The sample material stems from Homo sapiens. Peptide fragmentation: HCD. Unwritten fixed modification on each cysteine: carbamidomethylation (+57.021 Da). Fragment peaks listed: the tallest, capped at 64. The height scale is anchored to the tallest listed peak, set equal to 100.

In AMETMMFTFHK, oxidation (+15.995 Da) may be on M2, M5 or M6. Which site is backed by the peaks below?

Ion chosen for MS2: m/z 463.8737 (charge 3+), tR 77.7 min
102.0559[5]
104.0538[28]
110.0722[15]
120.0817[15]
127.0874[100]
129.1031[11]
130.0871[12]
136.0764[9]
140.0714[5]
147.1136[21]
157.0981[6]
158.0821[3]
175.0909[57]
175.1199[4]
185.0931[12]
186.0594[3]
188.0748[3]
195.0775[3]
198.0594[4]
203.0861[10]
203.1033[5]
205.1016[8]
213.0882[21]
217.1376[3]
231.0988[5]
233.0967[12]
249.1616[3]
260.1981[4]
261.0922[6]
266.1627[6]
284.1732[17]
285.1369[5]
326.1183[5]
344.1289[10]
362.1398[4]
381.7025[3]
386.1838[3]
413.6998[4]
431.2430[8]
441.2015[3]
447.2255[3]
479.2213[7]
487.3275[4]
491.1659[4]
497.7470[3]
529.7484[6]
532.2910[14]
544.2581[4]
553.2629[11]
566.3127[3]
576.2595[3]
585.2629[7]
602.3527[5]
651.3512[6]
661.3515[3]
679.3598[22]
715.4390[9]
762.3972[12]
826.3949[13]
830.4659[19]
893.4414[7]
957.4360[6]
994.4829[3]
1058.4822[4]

When tested against y6++ at 413.6998 and y6+ at 826.3949, the placement at M6 holds and the placement at M5 does not. The evidence from b2+ at 203.0861, y7++ at 479.2213 and y6+ at 826.3949 fits M6 and not M2. The location is M6: AMETMM(ox)FTFHK.

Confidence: high, 99%
Assignments: imm E = 102.0559 | imm M = 104.0538 | imm H = 110.0722 | imm F = 120.0817 | y1-H2O+ = 129.1031 | y1-NH3+ = 130.0871 | y1+ = 147.1136 | a2+ = 175.0909 | b2+ = 203.0861 | int. ET-CO = 203.1033 | int. TM-CO = 205.1016 | int. ET-H2O = 213.0882 | int. ET = 231.0988 | int. TM = 233.0967 | int. ME = 261.0922 | y2-H2O+ = 266.1627 | y2+ = 284.1732 | int. FH = 285.1369 | int. MET-H2O = 344.1289 | int. MET = 362.1398 | y6-CH4SO++ = 381.7025 | int. TFH = 386.1838 | y6++ = 413.6998 | y3+ = 431.2430 | y7-CH4SO++ = 447.2255 | y7++ = 479.2213 | y8-CH4SO++ = 497.7470 | y8++ = 529.7484 | y4+ = 532.2910 | y9-H2O++ = 585.2629 | y5-H2O+ = 661.3515 | y5+ = 679.3598 | y6-CH4SO+ = 762.3972 | y6+ = 826.3949 | y7-CH4SO+ = 893.4414 | y7+ = 957.4360 | y8-CH4SO+ = 994.4829 | y8+ = 1058.4822